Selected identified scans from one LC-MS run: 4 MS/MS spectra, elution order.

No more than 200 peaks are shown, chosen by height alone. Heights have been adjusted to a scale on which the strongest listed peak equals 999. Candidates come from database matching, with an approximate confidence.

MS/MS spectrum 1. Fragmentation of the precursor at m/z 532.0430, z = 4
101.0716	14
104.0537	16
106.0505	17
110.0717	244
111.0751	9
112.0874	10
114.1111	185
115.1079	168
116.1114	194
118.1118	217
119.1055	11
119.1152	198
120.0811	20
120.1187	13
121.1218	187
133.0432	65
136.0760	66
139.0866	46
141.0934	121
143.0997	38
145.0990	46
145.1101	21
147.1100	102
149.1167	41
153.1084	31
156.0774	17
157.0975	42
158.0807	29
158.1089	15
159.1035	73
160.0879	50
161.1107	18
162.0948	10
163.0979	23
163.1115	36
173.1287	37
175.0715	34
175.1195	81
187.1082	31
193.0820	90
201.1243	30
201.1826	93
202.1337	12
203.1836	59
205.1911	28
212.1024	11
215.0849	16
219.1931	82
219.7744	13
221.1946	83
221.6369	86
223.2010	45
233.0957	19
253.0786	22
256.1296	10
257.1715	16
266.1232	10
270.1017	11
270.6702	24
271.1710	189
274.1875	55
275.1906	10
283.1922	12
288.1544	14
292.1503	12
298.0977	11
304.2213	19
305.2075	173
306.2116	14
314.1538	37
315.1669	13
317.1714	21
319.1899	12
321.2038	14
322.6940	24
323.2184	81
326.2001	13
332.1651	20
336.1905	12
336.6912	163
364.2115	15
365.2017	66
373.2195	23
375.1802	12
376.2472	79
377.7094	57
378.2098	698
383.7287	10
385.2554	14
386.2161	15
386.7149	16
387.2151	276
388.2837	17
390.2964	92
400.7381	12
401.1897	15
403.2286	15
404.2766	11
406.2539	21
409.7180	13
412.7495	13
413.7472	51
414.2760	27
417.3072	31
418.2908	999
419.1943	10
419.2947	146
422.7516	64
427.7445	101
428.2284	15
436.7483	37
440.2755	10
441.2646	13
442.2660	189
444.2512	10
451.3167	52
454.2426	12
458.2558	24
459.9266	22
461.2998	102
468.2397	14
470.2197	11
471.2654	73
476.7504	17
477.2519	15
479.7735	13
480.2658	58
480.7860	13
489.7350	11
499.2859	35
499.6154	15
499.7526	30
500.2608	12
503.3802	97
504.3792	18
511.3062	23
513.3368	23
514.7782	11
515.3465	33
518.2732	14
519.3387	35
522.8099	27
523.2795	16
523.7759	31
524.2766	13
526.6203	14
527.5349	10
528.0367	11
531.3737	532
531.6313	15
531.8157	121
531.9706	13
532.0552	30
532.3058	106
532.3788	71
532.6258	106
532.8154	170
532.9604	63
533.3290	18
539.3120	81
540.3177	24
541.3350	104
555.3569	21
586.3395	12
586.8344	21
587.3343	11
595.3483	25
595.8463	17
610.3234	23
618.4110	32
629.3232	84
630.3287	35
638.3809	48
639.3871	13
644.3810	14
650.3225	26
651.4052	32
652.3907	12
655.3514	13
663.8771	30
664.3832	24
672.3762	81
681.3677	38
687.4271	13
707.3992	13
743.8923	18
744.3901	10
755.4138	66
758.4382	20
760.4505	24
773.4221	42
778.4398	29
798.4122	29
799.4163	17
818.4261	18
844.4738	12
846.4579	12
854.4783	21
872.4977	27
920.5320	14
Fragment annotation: 175.1195 (y1 +R); 274.1875 (y2 +V); 403.2286 (y3 +E); 629.3232 (y5 +PE); 315.1669 (y5^2+); 595.3483 (y7^2+ +QK[+304.2054]); 663.8771 (y8^2+ +H); 743.8923 (y9^2+ +C[+57.0215]); 376.2472 (b1 +[+304.2054]-A); 539.3120 (b2 +Y); 638.3809 (b3 +V); 798.4122 (b4 +C[+57.0215]); 468.2397 (b5^2+ +H); 499.2859 (b7^3+ +QK[+304.2054]); 522.8099 (y6-NH3^2+); 586.3395 (y7-H2O^2+); 586.8344 (y7-NH3^2+); 655.3514 (y8-NH3^2+); 527.5349 (prec-NH3^4+); 101.0716 (imm Q); 110.0717 (imm H); 112.0874 (imm R-NH3); 133.0432 (imm C(cam)); 136.0760 (imm Y); 114.1111 (reporter ion); 115.1079 (reporter ion); 116.1114 (reporter ion); 118.1118 (reporter ion); 119.1055 (reporter ion); 119.1152 (reporter ion); 120.1187 (reporter ion); 121.1218 (reporter ion); 111.0751 (imm H iso1); 275.1906 (y2 iso1); 499.6154 (b7^3+ iso1); 540.3177 (b2 iso1); 587.3343 (y7-NH3^2+ iso1); 595.8463 (y7^2+ iso1); 630.3287 (y5 iso1); 639.3871 (b3 iso1); 664.3832 (y8^2+ iso1); 744.3901 (y9^2+ iso1); 799.4163 (b4 iso1)
Potential peptides:
#1 [+304.2054]-AYVC[+57.0215]HQK[+304.2054]PEEVR at M+1 (85%)

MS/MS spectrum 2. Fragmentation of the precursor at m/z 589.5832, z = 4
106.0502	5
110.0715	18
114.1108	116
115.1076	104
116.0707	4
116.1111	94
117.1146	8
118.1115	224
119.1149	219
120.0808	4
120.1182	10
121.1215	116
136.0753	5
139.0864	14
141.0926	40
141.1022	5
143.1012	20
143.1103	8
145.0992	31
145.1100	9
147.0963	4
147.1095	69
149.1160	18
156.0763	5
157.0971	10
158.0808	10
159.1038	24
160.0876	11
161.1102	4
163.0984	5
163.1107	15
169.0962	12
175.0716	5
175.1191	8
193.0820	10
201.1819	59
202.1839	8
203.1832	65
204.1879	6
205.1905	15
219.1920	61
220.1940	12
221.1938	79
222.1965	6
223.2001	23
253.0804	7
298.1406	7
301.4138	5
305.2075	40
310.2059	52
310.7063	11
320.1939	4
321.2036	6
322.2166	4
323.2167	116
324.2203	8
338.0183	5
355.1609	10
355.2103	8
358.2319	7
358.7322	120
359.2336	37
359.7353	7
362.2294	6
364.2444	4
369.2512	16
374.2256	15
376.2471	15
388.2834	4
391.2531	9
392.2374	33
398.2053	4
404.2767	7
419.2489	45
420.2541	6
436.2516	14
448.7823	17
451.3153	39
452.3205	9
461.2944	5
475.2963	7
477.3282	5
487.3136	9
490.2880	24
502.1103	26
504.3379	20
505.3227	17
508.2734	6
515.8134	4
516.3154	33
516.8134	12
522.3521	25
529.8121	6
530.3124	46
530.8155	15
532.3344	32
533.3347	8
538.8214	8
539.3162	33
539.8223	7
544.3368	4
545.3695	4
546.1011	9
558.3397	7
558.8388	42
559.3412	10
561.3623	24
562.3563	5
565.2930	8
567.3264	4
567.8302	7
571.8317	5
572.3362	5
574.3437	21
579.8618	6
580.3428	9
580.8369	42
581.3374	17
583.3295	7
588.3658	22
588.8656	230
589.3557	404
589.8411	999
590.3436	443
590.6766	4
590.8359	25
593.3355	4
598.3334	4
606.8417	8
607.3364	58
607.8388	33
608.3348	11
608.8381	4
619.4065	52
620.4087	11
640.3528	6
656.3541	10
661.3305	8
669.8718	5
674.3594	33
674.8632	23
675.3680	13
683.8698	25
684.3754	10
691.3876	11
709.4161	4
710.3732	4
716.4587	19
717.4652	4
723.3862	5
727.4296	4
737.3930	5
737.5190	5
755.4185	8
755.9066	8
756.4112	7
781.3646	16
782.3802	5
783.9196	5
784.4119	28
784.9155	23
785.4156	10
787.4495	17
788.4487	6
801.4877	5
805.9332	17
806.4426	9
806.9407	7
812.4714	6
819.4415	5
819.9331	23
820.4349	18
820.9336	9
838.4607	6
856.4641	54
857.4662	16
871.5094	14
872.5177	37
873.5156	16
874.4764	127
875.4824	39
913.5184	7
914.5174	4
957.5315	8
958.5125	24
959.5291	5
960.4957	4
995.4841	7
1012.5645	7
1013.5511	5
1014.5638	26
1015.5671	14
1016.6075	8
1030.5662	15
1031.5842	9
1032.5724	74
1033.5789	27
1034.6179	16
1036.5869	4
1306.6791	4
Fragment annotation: 451.3153 (y1 +K[+304.2054]); 522.3521 (y2 +A); 619.4065 (y3 +P); 310.2059 (y3^2+); 716.4587 (y4 +P); 358.7322 (y4^2+); 640.3528 (y13^3+); 436.2516 (b1 +[+304.2054]-M); 565.2930 (b2 +E); 781.3646 (b4 +TD); 607.3364 (b5^2+ +K[+304.2054]); 691.3876 (b7^2+ +PA); 755.9066 (b8^2+ +E); 784.4119 (b9^2+ +G); 819.9331 (b10^2+ +A); 505.3227 (y2-NH3); 598.3334 (b5-H2O^2+); 114.1108 (reporter ion); 115.1076 (reporter ion); 116.1111 (reporter ion); 117.1146 (reporter ion); 118.1115 (reporter ion); 119.1149 (reporter ion); 120.1182 (reporter ion); 121.1215 (reporter ion); 310.7063 (y3^2+ iso1); 359.2336 (y4^2+ iso1); 359.7353 (y4^2+ iso2); 452.3205 (y1 iso1); 607.8388 (b5^2+ iso1); 608.3348 (b5^2+ iso2); 608.8381 (b5^2+ iso3); 620.4087 (y3 iso1); 717.4652 (y4 iso1); 756.4112 (b8^2+ iso1); 784.9155 (b9^2+ iso1); 785.4156 (b9^2+ iso2); 820.4349 (b10^2+ iso1); 820.9336 (b10^2+ iso2)
Potential peptides:
#1 [+304.2054]-METDK[+304.2054]PAEGAPPAK[+304.2054] at M+1 (99%)

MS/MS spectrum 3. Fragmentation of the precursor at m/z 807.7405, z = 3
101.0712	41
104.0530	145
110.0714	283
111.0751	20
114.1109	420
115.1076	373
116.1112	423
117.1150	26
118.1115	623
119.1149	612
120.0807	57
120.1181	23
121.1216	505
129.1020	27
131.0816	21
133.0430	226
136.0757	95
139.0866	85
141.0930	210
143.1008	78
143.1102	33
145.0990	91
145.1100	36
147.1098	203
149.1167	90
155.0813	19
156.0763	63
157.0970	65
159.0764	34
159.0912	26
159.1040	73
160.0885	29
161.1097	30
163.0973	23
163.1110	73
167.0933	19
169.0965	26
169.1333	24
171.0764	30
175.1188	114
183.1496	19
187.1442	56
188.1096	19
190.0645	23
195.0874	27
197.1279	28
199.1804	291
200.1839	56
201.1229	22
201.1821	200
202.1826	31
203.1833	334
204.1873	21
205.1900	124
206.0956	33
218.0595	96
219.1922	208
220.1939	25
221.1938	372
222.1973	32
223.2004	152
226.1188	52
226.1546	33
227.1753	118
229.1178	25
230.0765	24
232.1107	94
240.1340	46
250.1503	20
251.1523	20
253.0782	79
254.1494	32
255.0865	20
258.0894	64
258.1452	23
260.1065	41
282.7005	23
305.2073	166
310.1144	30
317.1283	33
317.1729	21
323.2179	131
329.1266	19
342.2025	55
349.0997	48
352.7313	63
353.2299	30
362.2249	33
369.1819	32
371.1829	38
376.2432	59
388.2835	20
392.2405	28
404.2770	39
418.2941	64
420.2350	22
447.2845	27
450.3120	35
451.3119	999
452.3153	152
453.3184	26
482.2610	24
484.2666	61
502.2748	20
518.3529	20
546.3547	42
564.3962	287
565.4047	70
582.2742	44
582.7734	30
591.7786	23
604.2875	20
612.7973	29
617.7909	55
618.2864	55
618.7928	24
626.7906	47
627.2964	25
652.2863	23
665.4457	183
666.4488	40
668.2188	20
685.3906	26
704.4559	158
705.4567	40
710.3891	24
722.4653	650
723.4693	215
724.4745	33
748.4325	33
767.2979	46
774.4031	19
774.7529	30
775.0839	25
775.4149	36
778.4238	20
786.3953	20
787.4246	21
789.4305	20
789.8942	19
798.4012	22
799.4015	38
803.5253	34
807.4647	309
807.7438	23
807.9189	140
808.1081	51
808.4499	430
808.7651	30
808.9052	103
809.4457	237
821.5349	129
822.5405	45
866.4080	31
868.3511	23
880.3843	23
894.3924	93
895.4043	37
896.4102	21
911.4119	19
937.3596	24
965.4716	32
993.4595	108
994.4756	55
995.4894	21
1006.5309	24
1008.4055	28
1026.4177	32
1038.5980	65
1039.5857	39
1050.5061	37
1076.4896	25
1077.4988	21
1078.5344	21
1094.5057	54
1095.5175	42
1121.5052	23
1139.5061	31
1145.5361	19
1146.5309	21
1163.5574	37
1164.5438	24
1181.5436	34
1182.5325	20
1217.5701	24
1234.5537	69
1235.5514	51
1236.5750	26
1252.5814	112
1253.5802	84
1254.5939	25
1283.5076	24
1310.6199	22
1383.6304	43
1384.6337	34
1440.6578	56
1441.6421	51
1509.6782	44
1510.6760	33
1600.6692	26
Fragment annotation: 451.3119 (y1 +K[+304.2054]); 564.3962 (y2 +I); 282.7005 (y2^2+); 665.4457 (y3 +T); 722.4653 (y4 +G); 821.5349 (y5 +V); 1038.5980 (y7 +GC[+57.0215]); 227.1753 (b2 +LL); 342.2025 (b3 +D); 894.3924 (b8); 993.4595 (b9 +V); 1094.5057 (b10 +T); 1181.5436 (b11 +S); 1252.5814 (b12 +A); 626.7906 (b12^2+); 1383.6304 (b13 +M); 1440.6578 (b14 +G); 1600.6692 (b15 +C[+57.0215]); 704.4559 (y4-H2O); 352.7313 (y4-H2O^2+); 803.5253 (y5-H2O); 1145.5361 (y19-H2O^2+); 1076.4896 (b10-H2O); 582.2742 (b11-H2O^2+); 1234.5537 (b12-H2O); 617.7909 (b12-H2O^2+); 618.2864 (b12-NH3^2+); 199.1804 (a2); 965.4716 (a9); 129.1020 (int(VG-CO)); 131.0816 (int(SA-CO)); 157.0970 (int(VG)); 159.0764 (int(SA)); 190.0645 (int(GC[+57.0215]-CO)); 201.1229 (int(VT)); 218.0595 (int(GC[+57.0215])); 229.1178 (int(LD)); 230.0765 (int(DN)); 232.1107 (int(C[+57.0215]V-CO)); 240.1340 (int(VGT-H2O)); 258.1452 (int(VGT)); 260.1065 (int(C[+57.0215]V)); 310.1144 (int(GDH)); 317.1283 (int(GC[+57.0215]V)); 349.0997 (int(MGC[+57.0215])); 104.0530 (imm M); 110.0714 (imm H); 133.0430 (imm C(cam)); 114.1109 (reporter ion); 115.1076 (reporter ion); 116.1112 (reporter ion); 117.1150 (reporter ion); 118.1115 (reporter ion); 119.1149 (reporter ion); 120.1181 (reporter ion); 121.1216 (reporter ion); 111.0751 (imm H iso1); 200.1839 (a2 iso1); 353.2299 (y4-H2O^2+ iso1); 452.3153 (y1 iso1); 453.3184 (y1 iso2); 565.4047 (y2 iso1); 582.7734 (b11-H2O^2+ iso1); 618.7928 (b12-NH3^2+ iso1); 627.2964 (b12^2+ iso1); 666.4488 (y3 iso1); 705.4567 (y4-H2O iso1); 723.4693 (y4 iso1); 724.4745 (y4 iso2); 822.5405 (y5 iso1); 1077.4988 (b10-H2O iso1); 1095.5175 (b10 iso1); 1235.5514 (b12-H2O iso1); 1253.5802 (b12 iso1); 1254.5939 (b12 iso2); 1384.6337 (b13 iso1)
Potential peptides:
#1 LLDNEGDHVTSAMGC[+57.0215]VGTIK[+304.2054] (99%)

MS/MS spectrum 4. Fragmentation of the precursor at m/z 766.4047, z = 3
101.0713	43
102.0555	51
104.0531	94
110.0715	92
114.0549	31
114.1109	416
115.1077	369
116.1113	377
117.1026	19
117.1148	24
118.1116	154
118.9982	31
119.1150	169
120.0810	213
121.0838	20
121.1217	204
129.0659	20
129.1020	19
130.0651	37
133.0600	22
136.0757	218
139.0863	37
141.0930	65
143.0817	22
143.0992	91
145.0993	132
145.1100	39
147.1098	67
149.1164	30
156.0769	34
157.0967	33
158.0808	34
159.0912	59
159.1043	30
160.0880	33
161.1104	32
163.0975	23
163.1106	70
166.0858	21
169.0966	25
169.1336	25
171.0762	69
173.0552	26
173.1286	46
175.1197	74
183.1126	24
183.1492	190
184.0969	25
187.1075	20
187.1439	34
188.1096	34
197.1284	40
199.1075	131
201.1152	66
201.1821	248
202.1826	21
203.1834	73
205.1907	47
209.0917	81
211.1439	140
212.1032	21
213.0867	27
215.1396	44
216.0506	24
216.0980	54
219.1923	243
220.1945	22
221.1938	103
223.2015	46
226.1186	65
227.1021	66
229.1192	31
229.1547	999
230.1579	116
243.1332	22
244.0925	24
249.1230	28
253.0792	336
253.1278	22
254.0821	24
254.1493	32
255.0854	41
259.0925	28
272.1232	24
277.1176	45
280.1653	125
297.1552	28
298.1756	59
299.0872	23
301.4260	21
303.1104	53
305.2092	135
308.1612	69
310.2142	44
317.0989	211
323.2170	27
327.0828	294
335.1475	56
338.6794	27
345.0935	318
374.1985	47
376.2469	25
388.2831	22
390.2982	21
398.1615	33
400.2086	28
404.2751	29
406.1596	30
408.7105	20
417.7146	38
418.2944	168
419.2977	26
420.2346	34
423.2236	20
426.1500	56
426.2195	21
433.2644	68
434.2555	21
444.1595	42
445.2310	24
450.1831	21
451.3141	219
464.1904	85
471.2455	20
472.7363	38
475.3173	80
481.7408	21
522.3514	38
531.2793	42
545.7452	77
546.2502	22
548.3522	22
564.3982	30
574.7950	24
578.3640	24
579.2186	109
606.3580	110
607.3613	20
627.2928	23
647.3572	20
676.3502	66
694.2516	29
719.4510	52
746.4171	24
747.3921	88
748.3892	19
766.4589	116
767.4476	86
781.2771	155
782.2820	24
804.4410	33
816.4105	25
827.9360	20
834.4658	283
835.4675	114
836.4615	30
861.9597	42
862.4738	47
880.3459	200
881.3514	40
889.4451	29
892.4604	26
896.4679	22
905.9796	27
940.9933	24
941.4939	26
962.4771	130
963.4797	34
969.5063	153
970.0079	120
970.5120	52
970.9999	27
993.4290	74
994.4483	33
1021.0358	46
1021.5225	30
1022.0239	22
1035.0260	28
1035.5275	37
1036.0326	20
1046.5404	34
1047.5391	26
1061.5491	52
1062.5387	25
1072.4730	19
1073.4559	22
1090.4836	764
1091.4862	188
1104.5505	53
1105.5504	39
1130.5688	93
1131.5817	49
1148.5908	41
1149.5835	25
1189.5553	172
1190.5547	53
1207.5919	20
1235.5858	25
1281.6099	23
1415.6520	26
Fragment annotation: 229.1547 (y2 +PL); 418.2944 (b1 +[+304.2054]-L); 475.3173 (b2 +G); 606.3580 (b3 +M); 719.4510 (b4 +L); 834.4658 (b5 +D); 1046.5404 (b7 +PD); 804.4410 (b9^2+ +EK[+304.2054]); 861.9597 (b10^2+ +D); 940.9933 (b12^2+ +SA); 969.5063 (b13^2+ +G); 1035.0260 (b14^2+ +M); 211.1439 (y2-H2O); 896.4679 (b11-H2O^2+); 390.2982 (a1); 578.3640 (a3); 216.0980 (int(SAG)); 102.0555 (imm E); 104.0531 (imm M); 305.2092 (intact tag); 114.1109 (reporter ion); 115.1077 (reporter ion); 116.1113 (reporter ion); 117.1026 (reporter ion); 117.1148 (reporter ion); 118.1116 (reporter ion); 119.1150 (reporter ion); 121.1217 (reporter ion); 230.1579 (y2 iso1); 419.2977 (b1 iso1); 607.3613 (b3 iso1); 835.4675 (b5 iso1); 941.4939 (b12^2+ iso1); 970.0079 (b13^2+ iso1); 970.5120 (b13^2+ iso2); 1035.5275 (b14^2+ iso1); 1036.0326 (b14^2+ iso2); 1047.5391 (b7 iso1)
Potential peptides:
#1 [+304.2054]-LGMLDPDEK[+304.2054]DSAGMPL (99%)

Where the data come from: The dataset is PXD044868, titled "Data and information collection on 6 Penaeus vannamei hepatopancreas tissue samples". In terms of species, the sample is from Penaeus vannamei. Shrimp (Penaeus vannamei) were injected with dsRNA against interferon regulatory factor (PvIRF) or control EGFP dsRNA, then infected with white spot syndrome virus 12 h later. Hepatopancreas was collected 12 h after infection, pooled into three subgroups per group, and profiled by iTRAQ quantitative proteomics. Sample conditions: material: hepatopancreas; treatment: white spot syndrome virus infection; time: 12 h post infection. Protein digestion was performed with trypsin. Instrument for these spectra: Q Exactive HF.